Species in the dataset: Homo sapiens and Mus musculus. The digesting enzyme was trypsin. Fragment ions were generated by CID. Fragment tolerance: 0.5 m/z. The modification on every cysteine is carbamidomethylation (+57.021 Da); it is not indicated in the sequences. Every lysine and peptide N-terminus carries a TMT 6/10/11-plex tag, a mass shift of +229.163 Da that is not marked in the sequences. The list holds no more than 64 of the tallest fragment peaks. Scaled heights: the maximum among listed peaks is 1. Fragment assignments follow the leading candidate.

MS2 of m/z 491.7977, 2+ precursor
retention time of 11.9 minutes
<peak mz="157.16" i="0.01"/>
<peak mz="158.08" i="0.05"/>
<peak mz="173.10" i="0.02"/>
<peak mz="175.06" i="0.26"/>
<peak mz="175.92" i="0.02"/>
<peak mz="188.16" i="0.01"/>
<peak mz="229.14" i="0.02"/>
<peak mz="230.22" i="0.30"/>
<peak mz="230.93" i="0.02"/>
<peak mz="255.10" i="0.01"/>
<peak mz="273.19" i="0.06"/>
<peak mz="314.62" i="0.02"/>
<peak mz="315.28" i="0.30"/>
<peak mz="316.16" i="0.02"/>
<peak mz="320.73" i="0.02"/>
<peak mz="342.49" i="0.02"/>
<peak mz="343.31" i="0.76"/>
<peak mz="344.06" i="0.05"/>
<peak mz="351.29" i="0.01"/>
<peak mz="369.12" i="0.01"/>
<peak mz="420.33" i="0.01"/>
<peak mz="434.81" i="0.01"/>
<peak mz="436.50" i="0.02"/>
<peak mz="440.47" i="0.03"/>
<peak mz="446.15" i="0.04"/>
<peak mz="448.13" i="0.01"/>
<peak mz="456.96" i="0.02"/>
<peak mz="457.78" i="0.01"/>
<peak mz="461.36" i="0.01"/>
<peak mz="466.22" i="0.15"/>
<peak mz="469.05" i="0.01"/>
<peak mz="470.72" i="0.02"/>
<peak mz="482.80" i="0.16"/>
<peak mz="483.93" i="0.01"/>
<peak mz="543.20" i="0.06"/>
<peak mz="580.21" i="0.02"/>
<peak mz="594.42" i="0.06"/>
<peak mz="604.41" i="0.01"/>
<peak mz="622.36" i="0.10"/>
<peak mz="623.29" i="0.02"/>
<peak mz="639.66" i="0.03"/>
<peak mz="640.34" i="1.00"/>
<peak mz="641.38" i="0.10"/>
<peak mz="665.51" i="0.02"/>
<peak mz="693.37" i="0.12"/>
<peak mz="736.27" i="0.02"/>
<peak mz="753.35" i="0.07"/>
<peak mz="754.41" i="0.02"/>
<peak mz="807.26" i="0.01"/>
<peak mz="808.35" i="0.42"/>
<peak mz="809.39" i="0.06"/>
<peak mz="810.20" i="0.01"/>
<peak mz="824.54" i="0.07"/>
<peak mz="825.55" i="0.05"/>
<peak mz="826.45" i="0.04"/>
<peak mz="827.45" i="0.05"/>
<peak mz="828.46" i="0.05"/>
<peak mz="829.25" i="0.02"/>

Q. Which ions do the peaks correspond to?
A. y1 +R at 175.06, y4 +GVD at 446.15, y5 +P at 543.20, y6 +P at 640.34, b1 +L at 343.31, b4 +PPG at 594.42, b5 +V at 693.37, b6 +D at 808.35, y1-NH3 at 158.08, y2-NH3 at 273.19, y6-H2O at 622.36, a1 at 315.28, parent-H2O(2+) at 482.80, y6 iso1 at 641.38, b6 iso1 at 809.39

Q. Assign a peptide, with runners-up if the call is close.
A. LPPGVDR
Chance of being right: 98%

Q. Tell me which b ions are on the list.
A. b1, b4, b5 and b6.

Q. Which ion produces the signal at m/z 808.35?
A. The signal at m/z 808.35 is annotated b6: the first 6 residues (LPPGVD), charge 1+.

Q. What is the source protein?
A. Dematin (DMTN, Q08495, Homo sapiens), residues 358 to 364 (other genes whose proteins hold it: 1).